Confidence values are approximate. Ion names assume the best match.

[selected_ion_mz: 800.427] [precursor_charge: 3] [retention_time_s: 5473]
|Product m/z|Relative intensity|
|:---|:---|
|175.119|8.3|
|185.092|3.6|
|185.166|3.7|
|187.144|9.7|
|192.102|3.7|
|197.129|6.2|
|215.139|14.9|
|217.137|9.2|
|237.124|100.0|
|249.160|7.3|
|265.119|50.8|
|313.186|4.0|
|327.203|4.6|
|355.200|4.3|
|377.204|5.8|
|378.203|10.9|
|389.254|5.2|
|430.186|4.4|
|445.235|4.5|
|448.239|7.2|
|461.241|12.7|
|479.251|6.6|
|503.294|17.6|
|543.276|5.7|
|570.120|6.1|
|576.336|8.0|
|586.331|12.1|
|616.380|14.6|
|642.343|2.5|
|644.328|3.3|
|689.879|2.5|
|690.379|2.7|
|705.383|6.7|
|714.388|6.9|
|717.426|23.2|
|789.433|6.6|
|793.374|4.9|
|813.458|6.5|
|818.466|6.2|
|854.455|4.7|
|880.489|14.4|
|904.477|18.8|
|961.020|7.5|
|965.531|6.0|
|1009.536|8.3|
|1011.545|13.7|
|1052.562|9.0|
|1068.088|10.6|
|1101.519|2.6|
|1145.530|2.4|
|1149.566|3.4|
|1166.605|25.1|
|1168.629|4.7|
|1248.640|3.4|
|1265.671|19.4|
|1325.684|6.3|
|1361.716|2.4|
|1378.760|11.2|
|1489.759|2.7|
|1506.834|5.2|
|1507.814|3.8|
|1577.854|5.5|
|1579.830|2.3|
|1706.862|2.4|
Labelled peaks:
ion	m/z
internal LT-CO	187.144
internal LT-H2O	197.129
internal LT	215.139
a2	237.124
b2	265.119
internal AQL	313.186
internal LVN	327.203
y3	377.204
b3	378.203
y4	448.239
b4-H2O	461.241
b4	479.251
y5	576.336
y12^2+	689.879
y12^2+ 13C	690.379
y6	705.383
y14^2+	789.433
y7	818.466
y16^2+	904.477
y17^2+	961.020
y8	965.531
y18^2+	1011.545
y9	1052.562
y19^2+	1068.088
y10	1166.605
y11-NH3	1248.640
y11	1265.671
y12	1378.760
y13	1506.834
y14	1577.854
Putative peptide: TYLTITEAQLVNSFLEKATEK (99%)
Modifications: none
Elemental formula: C108H175N25O36
Monoisotopic mass: 2398.2632 Da
Explained intensity: 65%
Bond coverage: 16 of 20
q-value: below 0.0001
Protein match: RRP12-like protein (Rrp12, Q6P5B0)
Position in protein: 720-740
Neutral mass: 2398.259 Da
Order not shown by the fragments: T1-Y2, T6-E7, T19-K21

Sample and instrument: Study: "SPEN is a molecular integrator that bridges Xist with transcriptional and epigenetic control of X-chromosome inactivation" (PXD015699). Sample organism: Mus musculus. Experimental condition: material: nuclear extract; extract: GFP-trap immunoprecipitate. The protein sample was treated with trypsin for digestion. The mass spectrometer used was Q Exactive HF-X, with HCD as the fragmentation method.